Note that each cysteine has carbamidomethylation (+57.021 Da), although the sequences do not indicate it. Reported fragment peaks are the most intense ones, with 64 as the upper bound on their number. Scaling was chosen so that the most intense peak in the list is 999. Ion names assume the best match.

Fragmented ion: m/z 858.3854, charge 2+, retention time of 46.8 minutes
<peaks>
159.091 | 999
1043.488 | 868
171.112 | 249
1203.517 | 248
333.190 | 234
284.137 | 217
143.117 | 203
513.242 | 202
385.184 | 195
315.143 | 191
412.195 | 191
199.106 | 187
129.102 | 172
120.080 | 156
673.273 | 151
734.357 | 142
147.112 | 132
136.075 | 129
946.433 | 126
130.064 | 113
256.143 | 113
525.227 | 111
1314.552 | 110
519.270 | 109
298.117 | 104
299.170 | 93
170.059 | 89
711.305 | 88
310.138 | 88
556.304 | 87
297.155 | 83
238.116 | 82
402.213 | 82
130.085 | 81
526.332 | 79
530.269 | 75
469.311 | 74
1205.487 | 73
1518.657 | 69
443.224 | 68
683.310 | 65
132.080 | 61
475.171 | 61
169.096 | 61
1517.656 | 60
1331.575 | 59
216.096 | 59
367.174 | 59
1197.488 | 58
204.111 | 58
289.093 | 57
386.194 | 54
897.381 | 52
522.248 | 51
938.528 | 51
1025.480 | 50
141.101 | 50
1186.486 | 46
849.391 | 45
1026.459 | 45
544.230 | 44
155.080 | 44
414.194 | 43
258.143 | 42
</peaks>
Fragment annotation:
159.091 → imm(W)
1043.488 → y8
171.112 → a2
1203.517 → y9
333.190 → y2
284.137 → PW internal
513.242 → b4
385.184 → b3
315.143 → WQ internal
412.195 → PWQ internal
199.106 → b2
129.102 → y1-H2O
673.273 → b5
734.357 → y5
147.112 → y1
946.433 → y7
256.143 → PW-CO internal
525.227 → PPDSQ internal
1314.552 → y10-NH3
519.270 → y3
711.305 → PPDSQW internal
310.138 → PPD internal
130.085 → y1-NH3
1518.657 → y11 isotope
475.171 → WQC internal
1517.656 → y11
1331.575 → y10
216.096 → SQ internal
367.174 → b3-H2O
1197.488 → b10
289.093 → QC internal
522.248 → y8 2+
1025.480 → y8-H2O
1186.486 → y9-NH3
849.391 → y6
1026.459 → y8-NH3
Call: TPWQCPPDSQWWK
ID confidence: 99%
Also possible: nothing close
Modified residues: only the fixed ones; Elemental formula: C80H106N20O21S; Monoisotopic mass: 1714.7562 Da; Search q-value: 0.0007; Neutral mass: 1714.756 Da

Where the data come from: Runs compare knockout and wild-type samples across two acquisition batches. The later batch pairs liver and lung samples from individual knockout and wild-type animals; the earlier batch splits samples into H and L groups. Proteins were subjected to digestion with trypsin. Peptide fragmentation: HCD.